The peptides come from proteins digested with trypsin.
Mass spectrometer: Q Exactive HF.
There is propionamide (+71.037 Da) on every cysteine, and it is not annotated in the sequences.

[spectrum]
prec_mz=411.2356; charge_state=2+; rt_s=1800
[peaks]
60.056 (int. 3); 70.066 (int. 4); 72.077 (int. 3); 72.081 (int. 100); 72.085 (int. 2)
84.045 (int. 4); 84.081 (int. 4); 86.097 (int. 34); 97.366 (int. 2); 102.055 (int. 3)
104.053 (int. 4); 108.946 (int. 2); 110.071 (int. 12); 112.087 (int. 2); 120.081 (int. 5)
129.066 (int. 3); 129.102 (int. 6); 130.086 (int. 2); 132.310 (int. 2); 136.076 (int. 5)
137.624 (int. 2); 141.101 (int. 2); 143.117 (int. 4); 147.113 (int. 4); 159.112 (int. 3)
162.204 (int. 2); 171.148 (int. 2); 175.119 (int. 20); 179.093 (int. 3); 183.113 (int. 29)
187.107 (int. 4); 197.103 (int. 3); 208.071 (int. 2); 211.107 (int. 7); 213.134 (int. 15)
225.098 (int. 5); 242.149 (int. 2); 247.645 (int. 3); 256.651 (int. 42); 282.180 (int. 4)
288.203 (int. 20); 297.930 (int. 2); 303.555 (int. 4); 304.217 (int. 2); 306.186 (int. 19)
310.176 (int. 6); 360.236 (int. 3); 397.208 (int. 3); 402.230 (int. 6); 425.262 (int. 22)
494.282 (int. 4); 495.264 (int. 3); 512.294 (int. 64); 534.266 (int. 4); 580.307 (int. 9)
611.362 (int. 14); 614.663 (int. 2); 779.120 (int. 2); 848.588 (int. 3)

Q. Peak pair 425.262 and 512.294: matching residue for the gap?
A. A difference of 87.032 is observed; it matches serine (S), residue mass 87.032.

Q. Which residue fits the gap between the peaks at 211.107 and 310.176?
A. The difference is 99.069, which corresponds to valine (V), residue mass 99.068.

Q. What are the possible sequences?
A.
1. [Gln->pyro-Glu]-QVVSHLR 99%

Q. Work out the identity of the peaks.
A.
ion	m/z
y(1)	175.119
y(2)	288.203
y(3)	425.262
y(4)	512.294
y(4) 2+	256.651
y(5)	611.362
y(5) 2+	306.186
b(2)	211.107
b(3)	310.176
b(4)	397.208
b(5)	534.266
y(4)-H2O	494.282
y(4)-NH3	495.264
y(4)-H2O 2+	247.645
a(1)	84.045
a(2)	183.113
a(3)	282.180
prec-H2O 2+	402.230
internal VS-CO	159.112
internal VS	187.107
internal SH-CO	197.103
internal SH	225.098
imm. V	72.081
imm. L/I	86.097
imm. H	110.071
imm. R-NH3	112.087

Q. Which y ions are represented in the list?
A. y1, y2, y3, y4 and y5.

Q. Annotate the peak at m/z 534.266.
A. That peak, m/z 534.266, is b(5): the first 5 residues (QVVSH), charge 1+.